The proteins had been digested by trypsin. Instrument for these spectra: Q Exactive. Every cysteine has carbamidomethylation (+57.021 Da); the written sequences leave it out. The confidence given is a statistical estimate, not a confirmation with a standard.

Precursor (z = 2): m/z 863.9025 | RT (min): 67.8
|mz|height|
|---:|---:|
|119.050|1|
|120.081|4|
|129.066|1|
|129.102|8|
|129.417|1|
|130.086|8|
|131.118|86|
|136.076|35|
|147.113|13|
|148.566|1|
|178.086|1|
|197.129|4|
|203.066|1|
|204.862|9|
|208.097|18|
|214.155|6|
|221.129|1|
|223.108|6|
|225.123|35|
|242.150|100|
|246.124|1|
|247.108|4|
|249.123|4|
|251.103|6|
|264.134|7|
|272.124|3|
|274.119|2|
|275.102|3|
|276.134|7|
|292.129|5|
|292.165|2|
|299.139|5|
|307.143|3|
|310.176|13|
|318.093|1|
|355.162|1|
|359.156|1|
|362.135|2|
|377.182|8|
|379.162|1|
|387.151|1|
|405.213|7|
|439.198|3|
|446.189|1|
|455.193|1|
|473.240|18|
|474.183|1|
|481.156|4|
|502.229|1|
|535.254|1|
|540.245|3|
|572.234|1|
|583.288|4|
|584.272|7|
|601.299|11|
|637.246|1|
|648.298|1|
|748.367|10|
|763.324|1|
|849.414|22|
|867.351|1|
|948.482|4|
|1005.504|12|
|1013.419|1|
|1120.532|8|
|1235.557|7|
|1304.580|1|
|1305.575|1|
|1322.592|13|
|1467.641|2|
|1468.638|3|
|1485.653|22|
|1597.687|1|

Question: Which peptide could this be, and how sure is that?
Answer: LQYSN(deam)DGVTFQYYK
How sure: almost certain, 99%
Other candidates: none close

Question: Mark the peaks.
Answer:
242.150,b2
225.123,b2-NH3
136.076,Y immonium
1485.653,y12
849.414,y6
473.240,y3
147.113,y1
310.176,y2
1322.592,y11
1005.504,y8
601.299,y4
748.367,y5
377.182,int(TFQ)
129.102,y1-H2O
130.086,y1-NH3
1120.532,y9
1235.557,y10
264.134,int(QY-CO)
405.213,b3
276.134,int(FQ)
584.272,y4-NH3
251.103,int(YS)
214.155,a2
223.108,int(YS-CO)
292.129,int(QY)
481.156,int(YSN(deam)D)
583.288,y4-H2O
120.081,F immonium
948.482,y7
249.123,int(TF)
1468.638,y12-NH3
439.198,int(FQY)
540.245,int(TFQY)
272.124,int(DGV)
1467.641,y12-H2O
292.165,y2-H2O
387.151,int(N(deam)DGV)
318.093,int(SN(deam)D)
455.193,int(QYY)
1305.575,y11-H2O isotope
221.129,int(TF-CO)
379.162,int(QYS)
1304.580,y11-H2O
203.066,int(SN(deam))

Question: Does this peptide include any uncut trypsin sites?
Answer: Missed cleavages: none.

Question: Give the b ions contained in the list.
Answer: b2 and b3.